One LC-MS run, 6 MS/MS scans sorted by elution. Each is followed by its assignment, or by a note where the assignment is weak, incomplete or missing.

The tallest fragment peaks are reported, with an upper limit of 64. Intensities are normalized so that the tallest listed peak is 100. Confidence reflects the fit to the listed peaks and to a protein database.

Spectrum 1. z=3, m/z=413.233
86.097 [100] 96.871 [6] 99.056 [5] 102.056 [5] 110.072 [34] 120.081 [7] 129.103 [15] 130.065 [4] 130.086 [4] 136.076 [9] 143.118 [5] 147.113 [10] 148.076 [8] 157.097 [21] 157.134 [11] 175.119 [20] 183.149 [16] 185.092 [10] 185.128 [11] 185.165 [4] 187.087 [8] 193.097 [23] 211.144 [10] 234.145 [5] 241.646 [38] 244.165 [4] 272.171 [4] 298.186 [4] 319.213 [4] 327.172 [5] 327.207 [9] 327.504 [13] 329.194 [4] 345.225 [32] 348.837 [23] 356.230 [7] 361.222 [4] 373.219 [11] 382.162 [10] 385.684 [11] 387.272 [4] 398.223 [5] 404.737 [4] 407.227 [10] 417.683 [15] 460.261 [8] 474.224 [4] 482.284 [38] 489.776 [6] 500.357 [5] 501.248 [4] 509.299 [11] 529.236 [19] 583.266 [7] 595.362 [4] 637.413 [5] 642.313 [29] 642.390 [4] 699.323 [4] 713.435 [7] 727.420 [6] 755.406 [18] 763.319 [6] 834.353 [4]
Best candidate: NREELIHGLR selected as M+1 (98%)
Calculated monoisotopic mass: 1235.6735 Da
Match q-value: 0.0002
Residues whose order the peaks leave open: N1-E4, G8-L9
Fragment ions: y(1) 175.119 | y(3) 345.225 | y(4) 482.284 | y(4)^2+ 241.646 | y(5) 595.362 | y(5)^2+ 298.186 | b(4) 529.236 | b(5) 642.313 | b(6) 755.406 | parent-NH3^3+ 407.227 | imm(L/I) 86.097 | imm(E) 102.056 | imm(H) 110.072

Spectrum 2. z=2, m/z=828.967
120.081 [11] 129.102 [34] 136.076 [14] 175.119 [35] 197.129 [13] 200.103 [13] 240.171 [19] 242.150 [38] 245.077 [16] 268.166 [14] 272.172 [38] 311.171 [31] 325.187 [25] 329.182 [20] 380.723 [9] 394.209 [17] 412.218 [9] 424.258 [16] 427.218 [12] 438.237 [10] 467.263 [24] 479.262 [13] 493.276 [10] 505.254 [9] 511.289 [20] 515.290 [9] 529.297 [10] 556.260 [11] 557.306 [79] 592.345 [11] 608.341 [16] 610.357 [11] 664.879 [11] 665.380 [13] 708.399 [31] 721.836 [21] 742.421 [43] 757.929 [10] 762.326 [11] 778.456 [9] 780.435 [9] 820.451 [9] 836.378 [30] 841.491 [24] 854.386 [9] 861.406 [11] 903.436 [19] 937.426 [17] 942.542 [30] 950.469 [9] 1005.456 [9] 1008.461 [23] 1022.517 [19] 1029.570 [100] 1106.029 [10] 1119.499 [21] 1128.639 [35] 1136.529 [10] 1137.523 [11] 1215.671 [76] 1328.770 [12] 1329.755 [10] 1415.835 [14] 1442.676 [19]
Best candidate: AAVSLSVSTVK(cam)PLGDR (75%)
Fragment ions: y(1) 175.119 | y(5) 557.306 | y(6) 742.421 | y(7) 841.491 | y(8) 942.542 | y(9) 1029.570 | y(9)^2+ 515.290 | y(10) 1128.639 | y(11) 1215.671 | y(11)^2+ 608.341 | y(12) 1328.770 | y(12)^2+ 664.879 | y(13)^2+ 708.399 | y(14)^2+ 757.929 | b(3) 242.150 | b(4) 329.182 | b(6) 529.297 | b(4)-H2O 311.171 | b(5)-H2O 424.258 | b(6)-H2O 511.289 | b(7)-H2O 610.357 | parent-NH3^2+ 820.451 | PLG internal 268.166 | y(12)^2+ M+1 665.380

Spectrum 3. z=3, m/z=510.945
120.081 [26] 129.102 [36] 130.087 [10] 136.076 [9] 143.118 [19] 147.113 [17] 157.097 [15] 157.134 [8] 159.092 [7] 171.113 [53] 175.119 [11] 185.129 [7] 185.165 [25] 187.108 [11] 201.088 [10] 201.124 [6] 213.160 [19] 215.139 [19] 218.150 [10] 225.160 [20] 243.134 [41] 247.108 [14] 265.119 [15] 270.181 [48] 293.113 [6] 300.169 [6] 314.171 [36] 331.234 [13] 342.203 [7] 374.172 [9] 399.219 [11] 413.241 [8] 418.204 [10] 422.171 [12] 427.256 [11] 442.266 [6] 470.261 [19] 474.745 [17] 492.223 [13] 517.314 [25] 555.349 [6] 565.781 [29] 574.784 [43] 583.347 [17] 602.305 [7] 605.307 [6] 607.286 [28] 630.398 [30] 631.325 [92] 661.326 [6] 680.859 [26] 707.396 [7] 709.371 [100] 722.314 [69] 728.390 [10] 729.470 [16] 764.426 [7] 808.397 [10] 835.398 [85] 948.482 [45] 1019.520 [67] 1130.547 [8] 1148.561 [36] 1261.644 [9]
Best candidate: IGVLEALIDK(cam)C(cam)DK (85%)
Calculated monoisotopic mass: 1529.8123 Da
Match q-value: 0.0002
Residues whose order the peaks leave open: C11-D12
Fragment ions: y(1) 147.113 | y(3) 422.171 | y(4) 607.286 | y(5) 722.314 | y(6) 835.398 | y(6)^2+ 418.204 | y(7) 948.482 | y(7)^2+ 474.745 | y(8) 1019.520 | y(9) 1148.561 | y(9)^2+ 574.784 | y(10) 1261.644 | y(10)^2+ 631.325 | y(11)^2+ 680.859 | y(12)^2+ 709.371 | b(2) 171.113 | b(3) 270.181 | b(6) 583.347 | y(1)-H2O 129.102 | y(1)-NH3 130.087 | y(9)-H2O 1130.547 | y(9)-H2O^2+ 565.781 | a(2) 143.118 | a(6) 555.349 | GV internal 157.097 | AL-CO internal 157.134 | AL internal 185.129 | VL-CO internal 185.165 | EA internal 201.088 | VL internal 213.160 | LE-CO internal 215.139 | LE internal 243.134 | LEA internal 314.171 | VLE internal 342.203 | VLEA internal 413.241 | LEAL internal 427.256

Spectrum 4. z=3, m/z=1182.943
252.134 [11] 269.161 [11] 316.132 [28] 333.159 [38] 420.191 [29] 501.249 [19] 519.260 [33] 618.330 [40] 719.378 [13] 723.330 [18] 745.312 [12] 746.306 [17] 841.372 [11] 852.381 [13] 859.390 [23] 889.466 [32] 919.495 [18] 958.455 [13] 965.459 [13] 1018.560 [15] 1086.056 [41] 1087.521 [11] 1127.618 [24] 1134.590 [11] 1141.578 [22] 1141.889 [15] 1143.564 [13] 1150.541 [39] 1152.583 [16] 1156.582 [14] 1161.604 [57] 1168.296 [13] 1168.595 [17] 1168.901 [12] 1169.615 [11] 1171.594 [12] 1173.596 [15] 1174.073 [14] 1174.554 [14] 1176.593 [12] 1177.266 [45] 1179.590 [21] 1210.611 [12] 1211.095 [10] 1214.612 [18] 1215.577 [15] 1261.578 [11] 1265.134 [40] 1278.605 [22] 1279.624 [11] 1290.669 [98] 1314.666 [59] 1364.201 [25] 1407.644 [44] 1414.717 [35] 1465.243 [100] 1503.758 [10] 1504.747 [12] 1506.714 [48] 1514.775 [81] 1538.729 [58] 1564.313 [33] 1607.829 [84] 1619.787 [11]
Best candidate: (cam)-M(ox)KSVVTTVVTAADAAGRFPSQNDLEAVQGNIQR (35%); M(ox)K(cam)SVVTTVVTAADAAGRFPSQNDLEAVQGNIQR (5%)
Too few site-determining ions to place the modification firmly.
Fragment ions, taking the likeliest candidate: y(10) 1127.618 | y(20)^2+ 1086.056 | y(21)^2+ 1143.564 | y(23)^2+ 1214.612 | y(24)^2+ 1265.134 | y(25)^2+ 1314.666 | y(26)^2+ 1364.201 | y(27)^2+ 1414.717 | y(28)^2+ 1465.243 | y(29)^2+ 1514.775 | y(30)^2+ 1564.313 | y(31)^2+ 1607.829 | b(2) 333.159 | b(3) 420.191 | b(4) 519.260 | b(5) 618.330 | b(6) 719.378 | b(8) 919.495 | b(9) 1018.560 | b(23)^2+ 1210.611 | b(2)-CH4SO 269.161 | b(2)-NH3 316.132 | b(4)-H2O 501.249 | parent-CH4SO^3+ 1161.604 | parent-NH3^3+ 1177.266

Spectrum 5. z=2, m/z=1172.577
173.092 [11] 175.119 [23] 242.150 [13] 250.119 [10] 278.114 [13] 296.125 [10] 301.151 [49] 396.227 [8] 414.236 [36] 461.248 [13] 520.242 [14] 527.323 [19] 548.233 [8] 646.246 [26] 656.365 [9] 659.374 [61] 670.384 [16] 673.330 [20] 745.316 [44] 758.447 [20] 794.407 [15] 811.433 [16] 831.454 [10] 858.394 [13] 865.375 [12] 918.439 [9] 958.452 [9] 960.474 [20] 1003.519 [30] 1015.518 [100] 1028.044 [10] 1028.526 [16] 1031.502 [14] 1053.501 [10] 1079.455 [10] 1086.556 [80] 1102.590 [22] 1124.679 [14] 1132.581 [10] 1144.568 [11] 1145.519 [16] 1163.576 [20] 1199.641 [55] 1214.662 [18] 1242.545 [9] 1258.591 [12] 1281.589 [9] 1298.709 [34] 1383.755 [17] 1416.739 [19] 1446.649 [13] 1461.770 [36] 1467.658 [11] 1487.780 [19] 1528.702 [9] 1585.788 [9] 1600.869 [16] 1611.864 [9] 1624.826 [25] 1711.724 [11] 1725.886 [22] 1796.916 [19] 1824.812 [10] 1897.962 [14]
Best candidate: FN(deam)DGIATYYVIAPSEASANLAR (85%)
Calculated monoisotopic mass: 2343.1383 Da
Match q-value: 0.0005
Residues whose order the peaks leave open: F1-I5, P13-A21
Fragment ions: y(1) 175.119 | y(10) 1015.518 | y(11) 1086.556 | y(12) 1199.641 | y(13) 1298.709 | y(14) 1461.770 | y(15) 1624.826 | y(16) 1725.886 | y(17) 1796.916 | b(5) 548.233 | b(10) 1145.519 | b(11) 1258.591 | b(8)-H2O 865.375 | a(5) 520.242 | parent-H2O^2+ 1163.576 | GIA internal 242.150

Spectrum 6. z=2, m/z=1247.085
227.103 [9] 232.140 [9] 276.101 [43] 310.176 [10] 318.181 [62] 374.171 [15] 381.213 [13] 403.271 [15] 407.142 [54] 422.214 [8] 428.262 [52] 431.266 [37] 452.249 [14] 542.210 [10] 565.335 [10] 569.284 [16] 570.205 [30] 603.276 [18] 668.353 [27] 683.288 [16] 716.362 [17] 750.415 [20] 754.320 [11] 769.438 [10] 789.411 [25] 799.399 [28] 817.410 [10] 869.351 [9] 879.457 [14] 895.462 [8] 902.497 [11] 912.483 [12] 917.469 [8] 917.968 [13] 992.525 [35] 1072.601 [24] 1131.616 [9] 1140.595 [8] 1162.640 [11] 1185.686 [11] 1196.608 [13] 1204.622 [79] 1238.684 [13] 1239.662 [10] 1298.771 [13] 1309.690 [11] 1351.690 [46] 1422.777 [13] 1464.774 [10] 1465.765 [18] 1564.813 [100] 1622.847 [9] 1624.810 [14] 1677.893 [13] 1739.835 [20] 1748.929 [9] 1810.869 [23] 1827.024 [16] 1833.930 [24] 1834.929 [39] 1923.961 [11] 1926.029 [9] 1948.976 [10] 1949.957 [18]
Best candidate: M(ox)QMYLADC(cam)IFPDIEGQLAAYK (98%)
Calculated monoisotopic mass: 2492.1426 Da
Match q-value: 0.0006
Residues whose order the peaks leave open: M1-Q2, P11-I13, G15-Q16, Y20-K21
Fragment ions: y(2) 310.176 | y(3) 381.213 | y(4) 452.249 | y(5) 565.335 | y(7) 750.415 | y(8) 879.457 | y(11) 1204.622 | y(12) 1351.690 | y(13) 1464.774 | y(14) 1624.810 | y(15) 1739.835 | y(16) 1810.869 | y(17) 1923.961 | b(2) 276.101 | b(3) 407.142 | b(4) 570.205 | b(5) 683.288 | b(6) 754.320 | b(7) 869.351 | a(4) 542.210 | y(13) M+1 1465.765

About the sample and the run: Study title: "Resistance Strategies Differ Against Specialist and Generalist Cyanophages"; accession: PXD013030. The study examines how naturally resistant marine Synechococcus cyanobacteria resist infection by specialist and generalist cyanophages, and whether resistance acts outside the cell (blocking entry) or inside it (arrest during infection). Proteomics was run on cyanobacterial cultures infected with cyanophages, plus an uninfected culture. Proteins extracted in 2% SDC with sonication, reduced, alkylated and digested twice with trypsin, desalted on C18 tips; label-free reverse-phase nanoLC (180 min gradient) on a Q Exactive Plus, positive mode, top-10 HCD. Experimental condition: organism: Synechococcus; treatment: cyanophage infection. Proteins were proteolysed with trypsin. Method used for fragmentation: HCD.